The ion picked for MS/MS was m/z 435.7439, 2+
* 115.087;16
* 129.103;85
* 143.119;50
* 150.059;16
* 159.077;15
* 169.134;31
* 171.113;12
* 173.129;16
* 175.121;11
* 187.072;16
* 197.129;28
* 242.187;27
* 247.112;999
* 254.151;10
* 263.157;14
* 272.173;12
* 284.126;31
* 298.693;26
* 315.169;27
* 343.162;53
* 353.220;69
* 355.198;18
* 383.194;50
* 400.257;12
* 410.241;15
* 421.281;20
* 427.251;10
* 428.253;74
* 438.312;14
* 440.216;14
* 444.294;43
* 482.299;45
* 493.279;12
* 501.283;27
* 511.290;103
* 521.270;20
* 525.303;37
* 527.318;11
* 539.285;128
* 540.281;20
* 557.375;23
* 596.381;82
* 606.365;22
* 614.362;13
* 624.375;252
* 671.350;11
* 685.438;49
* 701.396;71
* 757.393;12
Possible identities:
1. IKGEPVPM (secure)
Calculated mass: 869.4681 Da
Matched intensity: 64%
Backbone bonds with an ion: 6 of 7
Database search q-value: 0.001
Measured neutral mass: 869.473 Da
Termini: one end was not made by the enzyme
Peak labels: {"150.059": "y1", "159.077": "int GE-CO", "169.134": "int PV-CO", "187.072": "int GE", "197.129": "int PV", "242.187": "b2", "247.112": "y2", "254.151": "b5-H2O^2+", "263.157": "b5^2+", "284.126": "int GEP", "315.169": "int KGE", "383.194": "int GEPV", "400.257": "a4", "410.241": "b4-H2O", "428.253": "b4", "525.303": "b5", "596.381": "a6", "606.365": "b6-H2O", "624.375": "b6", "757.393": "y7"}

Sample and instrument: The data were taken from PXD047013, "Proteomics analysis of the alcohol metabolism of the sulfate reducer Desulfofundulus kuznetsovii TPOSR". Species: Desulfofundulus sp. TPOSR. Conditions of this sample: strain: TPOSR (DSM 110707); genome: GCF_011393055.1; material: cells; treatment: methanol (20 mM) as electron donor; time: mid-exponential phase. enzyme=trypsin. Setup: Orbitrap Exploris 480, HCD.